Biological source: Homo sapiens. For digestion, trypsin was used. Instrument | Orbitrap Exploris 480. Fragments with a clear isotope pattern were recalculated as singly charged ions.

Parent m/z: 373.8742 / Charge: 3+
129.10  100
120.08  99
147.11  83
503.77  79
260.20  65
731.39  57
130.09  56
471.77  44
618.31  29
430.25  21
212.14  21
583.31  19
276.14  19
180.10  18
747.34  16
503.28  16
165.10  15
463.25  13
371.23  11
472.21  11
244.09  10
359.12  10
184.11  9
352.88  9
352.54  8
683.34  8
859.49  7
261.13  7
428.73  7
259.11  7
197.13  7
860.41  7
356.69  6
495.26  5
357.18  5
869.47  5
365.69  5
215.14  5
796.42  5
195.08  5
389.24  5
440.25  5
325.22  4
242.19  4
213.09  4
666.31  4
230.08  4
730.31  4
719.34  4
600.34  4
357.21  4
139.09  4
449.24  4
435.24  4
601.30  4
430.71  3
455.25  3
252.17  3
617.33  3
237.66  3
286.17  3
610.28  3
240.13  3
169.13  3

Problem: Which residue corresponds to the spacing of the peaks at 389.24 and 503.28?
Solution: They sit 114.04 apart, and that matches asparagine (N) (residue mass 114.04).

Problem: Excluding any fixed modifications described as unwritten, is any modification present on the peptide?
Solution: Affirmative: oxidation on M2.

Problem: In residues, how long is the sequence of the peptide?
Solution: 9 residues in total.

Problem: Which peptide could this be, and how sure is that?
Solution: IM[Oxidation]KLDNEIK
Confidence: very strong, 99%

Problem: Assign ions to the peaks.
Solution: 147.11 y1, 260.20 y2, 389.24 y3, 503.28 y4, 618.31 y5, 731.39 y6, 859.49 y7, 430.25 y7^2+, 503.77 y8^2+, 261.13 b2, 617.33 b5, 860.41 b7, 430.71 b7^2+, 129.10 y1-H2O, 130.09 y1-NH3, 242.19 y2-H2O, 371.23 y3-H2O, 471.77 y8-CH4SO^2+, 495.26 y8-NH3^2+, 197.13 b2-CH4SO, 325.22 b3-CH4SO, 796.42 b7-CH4SO, 352.54 precursor-CH4SO^3+, 230.08 internal DN, 244.09 internal NE, 276.14 internal M[Oxidation]K, 357.21 internal KLD, 359.12 internal DNE, 472.21 internal LDNE, 352.88 precursor-CH4SO^3+ isotope

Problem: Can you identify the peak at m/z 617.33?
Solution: m/z 617.33 is due to b5, that is, the first 5 residues (IMKLD), charge 1+.

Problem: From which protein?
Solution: DNA repair protein RAD50 (RAD50, Q92878), residues 265 to 273.